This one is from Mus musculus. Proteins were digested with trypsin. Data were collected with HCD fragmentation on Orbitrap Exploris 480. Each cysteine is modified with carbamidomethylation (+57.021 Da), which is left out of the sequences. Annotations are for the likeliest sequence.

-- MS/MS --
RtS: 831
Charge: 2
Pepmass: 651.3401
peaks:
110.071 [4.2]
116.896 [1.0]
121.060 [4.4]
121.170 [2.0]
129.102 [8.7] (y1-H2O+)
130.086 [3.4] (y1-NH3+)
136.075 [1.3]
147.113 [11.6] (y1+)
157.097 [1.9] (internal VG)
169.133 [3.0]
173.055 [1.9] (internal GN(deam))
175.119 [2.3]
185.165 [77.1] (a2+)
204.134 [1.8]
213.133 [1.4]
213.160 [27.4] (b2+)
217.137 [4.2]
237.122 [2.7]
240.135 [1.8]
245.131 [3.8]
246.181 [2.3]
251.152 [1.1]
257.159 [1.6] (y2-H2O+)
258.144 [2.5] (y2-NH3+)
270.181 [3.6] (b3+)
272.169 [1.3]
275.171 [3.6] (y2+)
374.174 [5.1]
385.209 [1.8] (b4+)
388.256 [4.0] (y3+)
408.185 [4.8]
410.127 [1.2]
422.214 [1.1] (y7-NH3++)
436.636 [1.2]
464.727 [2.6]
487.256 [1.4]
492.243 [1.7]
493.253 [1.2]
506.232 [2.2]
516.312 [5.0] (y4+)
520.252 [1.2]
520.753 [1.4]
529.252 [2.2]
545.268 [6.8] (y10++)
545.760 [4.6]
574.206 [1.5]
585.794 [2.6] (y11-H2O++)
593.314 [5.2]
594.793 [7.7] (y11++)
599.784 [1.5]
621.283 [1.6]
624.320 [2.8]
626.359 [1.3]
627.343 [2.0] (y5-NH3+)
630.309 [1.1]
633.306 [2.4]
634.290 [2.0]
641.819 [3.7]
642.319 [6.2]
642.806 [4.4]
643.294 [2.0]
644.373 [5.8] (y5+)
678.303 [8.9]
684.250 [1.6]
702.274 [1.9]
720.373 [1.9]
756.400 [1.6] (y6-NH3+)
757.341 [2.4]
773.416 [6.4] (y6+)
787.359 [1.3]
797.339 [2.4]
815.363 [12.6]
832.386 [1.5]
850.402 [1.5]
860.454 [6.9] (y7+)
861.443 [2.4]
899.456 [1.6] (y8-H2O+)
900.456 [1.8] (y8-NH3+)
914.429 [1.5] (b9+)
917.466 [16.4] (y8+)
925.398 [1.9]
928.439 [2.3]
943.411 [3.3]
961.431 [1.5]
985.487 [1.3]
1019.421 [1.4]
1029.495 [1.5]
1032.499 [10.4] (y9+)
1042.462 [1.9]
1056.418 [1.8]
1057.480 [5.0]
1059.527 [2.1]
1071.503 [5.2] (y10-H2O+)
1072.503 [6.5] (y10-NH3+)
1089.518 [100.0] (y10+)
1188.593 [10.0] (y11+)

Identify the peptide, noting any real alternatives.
{"IVGN(deam)GSEQQLQK": "99%"}

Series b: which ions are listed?
b2, b3, b4 and b9.

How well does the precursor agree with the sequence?
The m/z should be 651.3384 in theory, so the error is +2.6 ppm.

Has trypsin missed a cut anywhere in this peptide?
Count: 0.

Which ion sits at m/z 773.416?
The peak at m/z 773.416 is the ion y6+, which here means the last 6 residues (EQQLQK), charge 1+.